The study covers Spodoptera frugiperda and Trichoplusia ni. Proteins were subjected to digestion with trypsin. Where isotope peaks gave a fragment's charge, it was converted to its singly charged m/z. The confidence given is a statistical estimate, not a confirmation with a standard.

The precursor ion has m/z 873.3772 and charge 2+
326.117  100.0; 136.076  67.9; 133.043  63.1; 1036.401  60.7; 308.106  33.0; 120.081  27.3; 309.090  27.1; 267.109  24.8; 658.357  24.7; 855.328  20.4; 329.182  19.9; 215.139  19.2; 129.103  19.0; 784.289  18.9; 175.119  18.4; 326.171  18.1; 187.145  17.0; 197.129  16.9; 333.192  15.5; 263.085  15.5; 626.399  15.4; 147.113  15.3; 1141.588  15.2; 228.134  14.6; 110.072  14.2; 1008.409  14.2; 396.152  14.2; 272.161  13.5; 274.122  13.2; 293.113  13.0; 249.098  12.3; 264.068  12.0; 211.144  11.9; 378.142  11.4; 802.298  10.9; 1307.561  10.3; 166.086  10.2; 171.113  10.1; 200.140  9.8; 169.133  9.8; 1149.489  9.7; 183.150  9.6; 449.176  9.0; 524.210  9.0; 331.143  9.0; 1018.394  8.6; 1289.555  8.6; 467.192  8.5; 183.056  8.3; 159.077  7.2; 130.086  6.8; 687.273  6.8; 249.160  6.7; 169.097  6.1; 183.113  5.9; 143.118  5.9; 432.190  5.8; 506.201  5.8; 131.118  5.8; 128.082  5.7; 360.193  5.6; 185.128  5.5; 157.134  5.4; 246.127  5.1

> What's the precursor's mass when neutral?
First m/z − 1.00728, then × 2: 1744.740 Da.

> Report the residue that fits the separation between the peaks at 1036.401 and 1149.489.
That is a gap of 113.088, so it matches leucine or isoleucine (L/I) (residue mass 113.084).

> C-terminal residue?
F = phenylalanine.

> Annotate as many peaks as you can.
166.086: y1 +F; 326.117: y2 +C[+57.0215]; 267.109: b2 +EH; 396.152: b3 +E; 467.192: b4 +A; 524.210: b5 +G; 687.273: b6 +Y; 802.298: b7 +D; 1036.401: b9 +AY; 1149.489: b10 +I; 1307.561: b12 +TG; 308.106: y2-18; 249.098: b2-18; 378.142: b3-18; 449.176: b4-18; 506.201: b5-18; 784.289: b7-18; 855.328: b8-18; 1018.394: b9-18; 1289.555: b12-18; 1008.409: a9; 143.118: GL-28 internal; 159.077: TG internal; 171.113: GL internal; 187.145: IT-28 internal; 197.129: IT-18 internal; 215.139: IT internal; 246.127: LC[+57.0215]-28 internal; 272.161: ITG internal; 274.122: LC[+57.0215] internal; 331.143: GLC[+57.0215] internal; 432.190: TGLC[+57.0215] internal; 110.072: imm. H; 120.081: imm. F; 133.043: imm. C(cam); 136.076: imm. Y

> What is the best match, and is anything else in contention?
EHEAGYDAYITGLC[+57.0215]F, very strong

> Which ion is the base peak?
You are looking at y2 at m/z 326.117, which corresponds to the last 2 residues (CF), charge 1+.

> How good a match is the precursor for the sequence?
The calculated value is m/z 873.3774, and the resulting error is -0.3 ppm.